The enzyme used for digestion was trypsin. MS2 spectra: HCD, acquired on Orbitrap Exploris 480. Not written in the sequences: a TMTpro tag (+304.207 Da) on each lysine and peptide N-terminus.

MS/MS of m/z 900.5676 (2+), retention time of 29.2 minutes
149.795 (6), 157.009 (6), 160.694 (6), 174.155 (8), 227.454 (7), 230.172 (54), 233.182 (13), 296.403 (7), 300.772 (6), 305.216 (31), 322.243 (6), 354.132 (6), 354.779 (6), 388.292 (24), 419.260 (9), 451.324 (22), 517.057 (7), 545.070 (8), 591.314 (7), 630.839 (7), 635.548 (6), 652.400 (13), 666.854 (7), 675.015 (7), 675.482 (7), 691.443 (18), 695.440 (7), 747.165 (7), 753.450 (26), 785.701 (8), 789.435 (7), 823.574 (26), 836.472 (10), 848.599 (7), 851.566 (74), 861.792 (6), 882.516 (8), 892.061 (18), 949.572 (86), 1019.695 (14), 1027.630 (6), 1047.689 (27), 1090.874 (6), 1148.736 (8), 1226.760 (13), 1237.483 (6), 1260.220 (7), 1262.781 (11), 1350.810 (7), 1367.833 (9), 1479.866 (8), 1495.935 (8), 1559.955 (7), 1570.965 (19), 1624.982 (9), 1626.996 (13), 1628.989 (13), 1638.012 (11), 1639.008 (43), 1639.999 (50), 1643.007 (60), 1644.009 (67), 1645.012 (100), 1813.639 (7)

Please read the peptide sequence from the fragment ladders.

The precursor at m/z 900.5676 with charge 2+ has a neutral mass of 1799.121 Da.

y ladder as read from the C-terminus, with water plus a proton (19.018) as the base:
y1 451.324: +432.306 = K(+304.21)
y3 652.400: +201.076 = perhaps N + S (order unknown)
y4 753.450: +101.050 = T
y6 949.572: +196.122 = perhaps P + V (order unknown)
Whole peptide (MH+) minus the last y ion: 850.56 = perhaps K(+304.21) + N, after taking off the terminal +304.21 (order unknown)

b series, read from the N-terminus, beginning at a proton (1.007):
b1 419.260: +418.253 = N with the terminal +304.21
b2 851.566: +432.306 = K(+304.21)
b4 1047.689: +196.123 = perhaps P + V (order unknown)
b5 1148.736: +101.047 = T
b6 1262.781: +114.045 = N
Between the last b ion and the whole peptide (MH+ - H2O): 519.34 = perhaps K(+304.21) + S (order unknown)

b 1262.781 plus y 451.324 differs from the neutral mass plus two protons by 87.03 = S

From these steps alone: NK(196.123 Da)TNSK.

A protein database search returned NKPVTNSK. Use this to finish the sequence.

196.123 Da is PV, whose residues add up to 196.121.
Whole peptide: calculated 1799.109 Da, measured 1799.121.

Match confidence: 98%
Peak identities:
305.216: cleaved tag
419.260: b1
451.324: y1
652.400: y3
691.443: y7^2
753.450: y4
823.574: a2
851.566: b2
892.061: parent-17^2
949.572: y6
1019.695: a4
1047.689: b4
1148.736: b5
1262.781: b6